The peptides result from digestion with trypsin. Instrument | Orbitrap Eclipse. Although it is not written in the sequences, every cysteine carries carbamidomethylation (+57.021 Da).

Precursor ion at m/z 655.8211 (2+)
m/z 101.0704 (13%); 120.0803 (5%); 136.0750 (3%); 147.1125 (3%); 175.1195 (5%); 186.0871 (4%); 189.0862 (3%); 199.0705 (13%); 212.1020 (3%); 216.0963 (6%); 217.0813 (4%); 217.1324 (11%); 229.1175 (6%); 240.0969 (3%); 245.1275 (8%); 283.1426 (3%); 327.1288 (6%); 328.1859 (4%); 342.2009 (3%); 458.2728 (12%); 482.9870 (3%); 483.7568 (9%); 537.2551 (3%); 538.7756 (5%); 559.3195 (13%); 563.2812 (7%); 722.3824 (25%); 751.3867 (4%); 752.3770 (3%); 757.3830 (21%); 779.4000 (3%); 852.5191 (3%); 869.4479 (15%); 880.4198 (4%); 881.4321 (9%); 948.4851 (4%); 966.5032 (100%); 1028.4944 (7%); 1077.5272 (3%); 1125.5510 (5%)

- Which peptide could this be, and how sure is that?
  DTQPFYTPSVR - near certain, 99%

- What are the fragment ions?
  immonium Q: 101.07
immonium F: 120.08
immonium Y: 136.08
y1: 175.12
a2: 189.09
b2-H2O: 199.07
b2: 217.08
int(PF-CO): 217.13
int(PF): 245.13
b3-H2O: 327.13
y4: 458.27
y8^2: 483.76
y9-H2O^2: 538.78
y5: 559.32
y6: 722.38
y7: 869.45
y8-H2O: 948.49
y8: 966.50
y9-NH3: 1077.53

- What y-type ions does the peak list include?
  y1, y4, y5, y6, y7 and y8.